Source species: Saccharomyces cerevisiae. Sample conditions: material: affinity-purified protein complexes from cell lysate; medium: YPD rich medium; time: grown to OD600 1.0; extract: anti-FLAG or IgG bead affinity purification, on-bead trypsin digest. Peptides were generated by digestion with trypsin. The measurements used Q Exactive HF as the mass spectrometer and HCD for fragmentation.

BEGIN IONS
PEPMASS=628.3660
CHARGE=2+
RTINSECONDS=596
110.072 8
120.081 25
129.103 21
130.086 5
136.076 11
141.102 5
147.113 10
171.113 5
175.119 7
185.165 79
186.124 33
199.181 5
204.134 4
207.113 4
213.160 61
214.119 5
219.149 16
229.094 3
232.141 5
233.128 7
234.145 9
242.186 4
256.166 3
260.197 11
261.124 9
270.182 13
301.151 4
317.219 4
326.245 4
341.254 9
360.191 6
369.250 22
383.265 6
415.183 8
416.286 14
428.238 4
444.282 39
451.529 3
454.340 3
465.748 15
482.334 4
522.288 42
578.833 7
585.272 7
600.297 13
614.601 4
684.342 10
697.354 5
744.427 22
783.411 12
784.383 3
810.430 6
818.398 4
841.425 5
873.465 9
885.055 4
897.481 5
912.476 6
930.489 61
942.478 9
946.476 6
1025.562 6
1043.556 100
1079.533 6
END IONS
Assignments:
mz,ion
129.103,y1-H2O
130.086,y1-NH3
147.113,y1
171.113,internal LG
185.165,a2
186.124,internal GK
213.160,b2
234.145,y2
301.151,internal DGK
326.245,b3
383.265,b4
415.183,internal LGED
444.282,y4
465.748,y9²⁺
522.288,y10²⁺
578.833,y11²⁺
744.427,y7
873.465,y8
912.476,y9-H2O
930.489,y9
1025.562,y10-H2O
Best hit: VILGEDGKPLSK
Estimated confidence: near certain, 99%
Precursor error: -0.7 ppm | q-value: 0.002 | Organism: Saccharomyces cerevisiae | Measured neutral mass: 1254.717 Da | Order not shown by the fragments: D6-K8, P9-L10